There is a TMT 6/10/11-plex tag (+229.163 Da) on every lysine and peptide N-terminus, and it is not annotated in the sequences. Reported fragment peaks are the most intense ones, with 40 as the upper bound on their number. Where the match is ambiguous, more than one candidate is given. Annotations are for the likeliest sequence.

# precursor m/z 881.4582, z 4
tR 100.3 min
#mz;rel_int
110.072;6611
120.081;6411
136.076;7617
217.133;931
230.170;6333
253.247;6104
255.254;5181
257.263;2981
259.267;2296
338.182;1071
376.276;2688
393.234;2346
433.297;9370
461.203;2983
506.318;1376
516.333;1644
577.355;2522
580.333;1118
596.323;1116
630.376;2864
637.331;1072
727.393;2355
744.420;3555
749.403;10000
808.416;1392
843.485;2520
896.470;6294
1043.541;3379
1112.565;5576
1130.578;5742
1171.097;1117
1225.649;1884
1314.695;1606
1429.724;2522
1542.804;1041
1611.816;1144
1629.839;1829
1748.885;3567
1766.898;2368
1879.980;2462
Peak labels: imm. H 110.072; imm. F 120.081; imm. Y 136.076; intact tag 230.170; LSH internal 338.182; y1 376.276; b1 393.234; y2 433.297; PFTD internal 461.203; b2 506.318; y3-CH4SO 516.333; b3 577.355; y3 580.333; y4-CH4SO 630.376; y5-CH4SO 744.420; b5 749.403; y5 808.416; y6-CH4SO 843.485; b6 896.470; b7 1043.541; b8-H2O 1112.565; b8 1130.578; b9-H2O 1225.649; b10 1314.695; b11 1429.724; b12 1542.804; b13-H2O 1611.816; b13 1629.839; b14-H2O 1748.885; b14 1766.898; b15 1879.980
Plausible peptides: {"YLAGDFFSLADLSHLPFTDYIVNNM[Oxidation]GK": "99%"}
Chemical formula: C158[13C]8H246N34[15N]2O46S
Mass error: +2.6 ppm
Matched intensity: 83%
Cleavages seen: 17 of 26
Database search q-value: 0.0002
Organism: Pisum sativum
Residues the ladder does not order: G4-D5, L9-A10, P16-V22

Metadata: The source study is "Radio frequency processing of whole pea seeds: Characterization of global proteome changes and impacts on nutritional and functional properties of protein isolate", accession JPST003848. The specimen is from Lathyrus oleraceus subsp. oleraceus. Experimental condition: material: seed protein isolate. The proteins had been digested by trypsin. What were the spectra measured on? Q Exactive.